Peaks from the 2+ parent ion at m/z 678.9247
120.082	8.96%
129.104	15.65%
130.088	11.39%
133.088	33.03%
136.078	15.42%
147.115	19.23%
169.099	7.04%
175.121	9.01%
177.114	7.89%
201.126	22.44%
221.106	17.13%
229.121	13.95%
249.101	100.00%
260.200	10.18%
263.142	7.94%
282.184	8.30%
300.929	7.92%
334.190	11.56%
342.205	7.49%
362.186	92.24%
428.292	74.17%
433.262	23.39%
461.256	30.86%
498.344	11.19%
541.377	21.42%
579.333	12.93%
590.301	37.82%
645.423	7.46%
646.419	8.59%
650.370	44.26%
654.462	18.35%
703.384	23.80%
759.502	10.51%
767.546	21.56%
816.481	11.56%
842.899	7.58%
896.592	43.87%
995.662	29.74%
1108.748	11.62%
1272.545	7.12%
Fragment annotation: y1-H2O (129.104), y1-NH3 (130.088), y1 (147.115), int(PA) (169.099), int(VE-CO) (201.126), a2 (221.106), int(VE) (229.121), b2 (249.101), y2 (260.200), int(LPA) (282.184), a3 (334.190), int(LVE) (342.205), b3 (362.186), y4 (428.292), a4 (433.262), b4 (461.256), y5 (541.377), b5 (590.301), y6 (654.462), b6 (703.384), y7 (767.546), y8 (896.592), y9 (995.662), y10 (1108.748)
Proposed sequence: [-17.0265]-QHLVEIILPALK (confidence 99%)
Chemical formula: C65H109N15O16; Calculated mass: 1355.8177 Da; Error: +12.6 ppm; Matched intensity: 76%; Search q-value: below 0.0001; Measured neutral mass: 1355.835 Da; Order not fixed by the main ion series: Q1-H2, P9-A10

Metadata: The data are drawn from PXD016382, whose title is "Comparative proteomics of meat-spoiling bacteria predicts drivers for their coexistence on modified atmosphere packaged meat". Recorded for this sample: material: bacterial cells; medium: meat simulation medium; time: exponential growth phase. Enzyme used for proteolysis: trypsin. Data were collected with HCD fragmentation on Q Exactive HF-X.